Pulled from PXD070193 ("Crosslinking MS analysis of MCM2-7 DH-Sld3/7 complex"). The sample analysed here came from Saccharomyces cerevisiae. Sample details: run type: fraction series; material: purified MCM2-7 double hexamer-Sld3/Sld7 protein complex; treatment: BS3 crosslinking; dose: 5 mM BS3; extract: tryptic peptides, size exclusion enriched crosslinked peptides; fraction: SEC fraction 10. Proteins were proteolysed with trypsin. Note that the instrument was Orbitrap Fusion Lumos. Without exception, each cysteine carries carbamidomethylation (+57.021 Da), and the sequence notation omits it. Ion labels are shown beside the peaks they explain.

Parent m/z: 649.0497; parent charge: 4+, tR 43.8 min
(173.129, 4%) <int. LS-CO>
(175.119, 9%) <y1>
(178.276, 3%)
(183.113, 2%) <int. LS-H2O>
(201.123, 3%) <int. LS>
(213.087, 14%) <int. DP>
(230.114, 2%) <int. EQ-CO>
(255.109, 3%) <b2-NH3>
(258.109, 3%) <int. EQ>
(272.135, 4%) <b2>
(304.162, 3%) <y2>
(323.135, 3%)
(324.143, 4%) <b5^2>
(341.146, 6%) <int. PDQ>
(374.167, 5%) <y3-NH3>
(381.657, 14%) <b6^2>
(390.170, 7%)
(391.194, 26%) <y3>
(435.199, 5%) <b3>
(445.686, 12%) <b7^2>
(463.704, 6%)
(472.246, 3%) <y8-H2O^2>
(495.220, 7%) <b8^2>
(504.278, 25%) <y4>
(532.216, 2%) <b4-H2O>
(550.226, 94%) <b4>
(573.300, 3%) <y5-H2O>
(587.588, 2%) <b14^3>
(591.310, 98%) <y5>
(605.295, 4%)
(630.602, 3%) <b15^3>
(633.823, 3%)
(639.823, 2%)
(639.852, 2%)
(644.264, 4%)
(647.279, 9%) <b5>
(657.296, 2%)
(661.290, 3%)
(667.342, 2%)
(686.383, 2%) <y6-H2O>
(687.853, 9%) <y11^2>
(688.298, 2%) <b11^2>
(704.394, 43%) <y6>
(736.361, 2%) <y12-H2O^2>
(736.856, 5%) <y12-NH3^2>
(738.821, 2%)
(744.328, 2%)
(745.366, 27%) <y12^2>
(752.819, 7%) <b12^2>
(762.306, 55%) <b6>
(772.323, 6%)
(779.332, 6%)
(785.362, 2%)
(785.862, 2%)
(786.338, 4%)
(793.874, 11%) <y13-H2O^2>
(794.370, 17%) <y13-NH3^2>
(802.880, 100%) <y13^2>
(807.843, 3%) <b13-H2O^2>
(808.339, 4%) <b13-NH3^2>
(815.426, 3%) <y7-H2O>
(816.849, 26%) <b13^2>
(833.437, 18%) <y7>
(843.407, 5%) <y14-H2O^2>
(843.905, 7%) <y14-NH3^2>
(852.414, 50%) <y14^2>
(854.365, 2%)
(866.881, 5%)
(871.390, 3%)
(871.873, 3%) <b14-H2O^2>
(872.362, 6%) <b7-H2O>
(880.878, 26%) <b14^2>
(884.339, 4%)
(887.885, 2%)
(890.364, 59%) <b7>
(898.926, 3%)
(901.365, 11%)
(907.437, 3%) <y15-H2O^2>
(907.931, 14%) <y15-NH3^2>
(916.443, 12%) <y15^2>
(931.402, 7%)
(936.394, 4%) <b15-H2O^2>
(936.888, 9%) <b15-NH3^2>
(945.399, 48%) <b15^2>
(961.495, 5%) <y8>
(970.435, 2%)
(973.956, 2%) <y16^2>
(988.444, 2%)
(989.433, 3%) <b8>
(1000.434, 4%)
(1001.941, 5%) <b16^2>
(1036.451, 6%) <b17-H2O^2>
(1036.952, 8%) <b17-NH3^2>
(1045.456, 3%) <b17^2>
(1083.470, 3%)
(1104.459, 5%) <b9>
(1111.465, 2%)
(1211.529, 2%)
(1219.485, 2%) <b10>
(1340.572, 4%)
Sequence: DRYDPDQVDDREQQELSLSER
Probability: 99%
Molecular formula: C105H165N33O44
Theoretical neutral mass: 2592.1688 Da
Mass error: +0.3 ppm
Matched intensity: 89%
Order taken from the database: D1-R2